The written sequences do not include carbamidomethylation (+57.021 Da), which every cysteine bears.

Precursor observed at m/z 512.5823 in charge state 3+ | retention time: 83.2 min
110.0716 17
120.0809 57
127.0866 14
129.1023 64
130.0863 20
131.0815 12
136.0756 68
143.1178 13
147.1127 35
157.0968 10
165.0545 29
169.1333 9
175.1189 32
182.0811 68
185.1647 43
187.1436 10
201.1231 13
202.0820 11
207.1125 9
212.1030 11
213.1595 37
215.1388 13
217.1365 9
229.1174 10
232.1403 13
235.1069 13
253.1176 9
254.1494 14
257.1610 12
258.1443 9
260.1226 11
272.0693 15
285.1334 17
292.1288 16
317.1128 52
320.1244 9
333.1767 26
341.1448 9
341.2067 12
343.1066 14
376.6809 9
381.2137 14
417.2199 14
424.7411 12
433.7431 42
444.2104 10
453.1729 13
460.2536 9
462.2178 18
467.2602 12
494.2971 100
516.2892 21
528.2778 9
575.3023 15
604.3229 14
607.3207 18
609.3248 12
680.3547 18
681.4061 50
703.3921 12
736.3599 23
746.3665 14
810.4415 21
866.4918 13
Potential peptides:
  NGKVEFDGNLEGEK (good)
Modifications: none
Molecular formula: C65H102N18O25
Precursor error: -0.8 ppm
Bonds covered: 6 of 13
Precursor neutral mass: 1534.725 Da
Peak assignments: 147.11 y1; 333.18 y3; 462.22 y4; 575.30 y5; 746.37 y7; 528.28 b5; 129.10 y1-18; 130.09 y1-17; 258.14 y2-18; 444.21 y4-18; 120.08 F immonium

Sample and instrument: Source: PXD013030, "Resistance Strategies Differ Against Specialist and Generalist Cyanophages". Digest: trypsin. Spectra were acquired by HCD fragmentation; the instrument was Q Exactive.